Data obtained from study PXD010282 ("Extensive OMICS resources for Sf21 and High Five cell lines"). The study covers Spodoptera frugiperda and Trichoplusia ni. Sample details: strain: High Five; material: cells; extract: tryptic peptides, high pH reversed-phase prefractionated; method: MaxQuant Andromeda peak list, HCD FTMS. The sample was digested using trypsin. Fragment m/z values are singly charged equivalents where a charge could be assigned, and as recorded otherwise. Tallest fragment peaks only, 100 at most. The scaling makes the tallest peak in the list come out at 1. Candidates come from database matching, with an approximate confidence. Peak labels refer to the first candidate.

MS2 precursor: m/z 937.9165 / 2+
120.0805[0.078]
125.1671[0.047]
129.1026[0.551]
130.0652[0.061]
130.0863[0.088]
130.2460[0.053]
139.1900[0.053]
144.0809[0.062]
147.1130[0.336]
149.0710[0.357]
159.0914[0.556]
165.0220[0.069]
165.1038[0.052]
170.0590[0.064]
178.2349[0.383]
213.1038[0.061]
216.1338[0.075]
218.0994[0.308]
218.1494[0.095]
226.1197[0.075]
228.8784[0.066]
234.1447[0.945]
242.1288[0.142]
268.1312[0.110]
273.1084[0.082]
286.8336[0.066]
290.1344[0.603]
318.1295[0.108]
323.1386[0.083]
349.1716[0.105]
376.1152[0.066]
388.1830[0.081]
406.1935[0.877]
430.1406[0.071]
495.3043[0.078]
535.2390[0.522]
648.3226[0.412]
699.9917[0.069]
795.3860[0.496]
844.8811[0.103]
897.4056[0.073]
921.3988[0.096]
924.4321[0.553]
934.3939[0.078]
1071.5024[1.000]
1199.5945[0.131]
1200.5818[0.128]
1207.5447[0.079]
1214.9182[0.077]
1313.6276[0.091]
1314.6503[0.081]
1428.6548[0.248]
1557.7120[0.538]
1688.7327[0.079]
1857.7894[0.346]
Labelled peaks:
y1 +K	147.1130
y2 +S	234.1447
y3 +D	349.1716
y4 +G	406.1935
y5 +E	535.2390
y6 +L	648.3226
y7 +F	795.3860
y8 +E	924.4321
y9 +F	1071.5024
y10 +K	1199.5945
y11 +N	1313.6276
y12 +D	1428.6548
y13 +E	1557.7120
y14 +M	1688.7327
y14++	844.8811
b2 +WM	318.1295
y1-H2O	129.1026
y1-NH3	130.0863
y2-H2O	216.1338
y4-H2O	388.1830
b7-NH3	934.3939
a2	290.1344
int. MED	376.1152
immonium F	120.0805
immonium W	159.0914
Matches:
1. WMEDNKFEFLEGDSK (confidence 99%)
Modified residues: none | Molecular formula: C84H119N19O28S | Calculated mass: 1873.8193 Da | Error: -0.4 ppm | Source protein: Eukaryotic translation initiation factor 4 gamma 3 isoform X1 (LOC113495640, A0A7E5VPR5) | Organism: Trichoplusia ni